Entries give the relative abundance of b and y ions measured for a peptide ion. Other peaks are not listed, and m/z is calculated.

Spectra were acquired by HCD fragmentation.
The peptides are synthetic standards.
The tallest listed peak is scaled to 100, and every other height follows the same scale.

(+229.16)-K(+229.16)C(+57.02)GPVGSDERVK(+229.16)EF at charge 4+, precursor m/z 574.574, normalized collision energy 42
166.09 8 y1
294.22 8 b1^2
374.23 9 b2^2
402.74 30 b3^2
451.27 6 b4^2
454.28 16 y5^2
500.80 19 b5^2
515.61 3 b10^3
518.80 100 y6^2
529.32 14 b6^2
572.83 9 b7^2
576.32 1 y7^2
587.43 4 b1
630.34 66 b8^2
648.34 6 y9^2
652.39 16 y3
694.87 5 b9^2
697.88 2 y10^2
746.40 5 y11^2
751.46 11 y4
774.91 3 y12^2
804.48 2 b3
822.45 1 b11^2
854.93 4 y13^2
1036.60 2 y6
1295.68 1 y9

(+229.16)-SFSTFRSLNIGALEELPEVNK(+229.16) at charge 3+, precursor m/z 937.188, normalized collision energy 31
376.28 7 y1
408.24 20 y5^2
490.32 13 y2
589.39 13 y3
755.91 13 b12^2
812.46 13 b13^2
815.48 100 y5
876.98 27 b14^2
928.02 7 y15^2
928.57 13 y6
941.50 67 b15^2
998.04 67 b16^2
1057.61 7 y7
1111.09 7 b18^2
1186.65 7 y8

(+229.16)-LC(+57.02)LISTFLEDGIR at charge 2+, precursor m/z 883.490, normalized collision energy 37
175.12 22 y1
288.20 1 y2
343.25 23 b1
345.22 100 y3
460.25 13 y4
503.28 26 b2
616.37 27 b3
702.38 3 y6
729.45 21 b4
816.49 10 b5
849.45 4 y7
917.53 9 b6
950.49 4 y8
1037.53 16 y9
1064.60 8 b7
1150.61 10 y10
1177.69 5 b8
1263.69 6 y11
1306.73 4 b9
1421.75 11 b10
1423.72 14 y12
1478.78 3 b11
1591.86 2 b12

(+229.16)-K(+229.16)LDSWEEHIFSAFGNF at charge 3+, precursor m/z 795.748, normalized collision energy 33
166.09 5 y1
280.13 7 y2
294.22 3 b1^2
337.15 5 y3
350.76 2 b2^2
408.27 15 b3^2
544.83 3 b5^2
609.35 11 b6^2
673.87 58 b7^2
742.40 100 b8^2
798.94 32 b9^2
872.48 18 b10^2
915.99 10 b11^2
951.51 9 b12^2
1053.56 3 b14^2
1346.74 8 b7

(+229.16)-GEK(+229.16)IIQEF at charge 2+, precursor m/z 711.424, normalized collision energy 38
166.09 17 y1
287.19 8 b1
295.13 2 y2
416.23 20 b2
423.19 4 y3
443.79 79 b4^2
500.33 78 b5^2
564.36 100 b6^2
628.88 65 b7^2
773.49 12 b3
886.58 13 b4
999.66 9 b5
1006.61 4 y6
1127.72 3 b6
1135.66 2 y7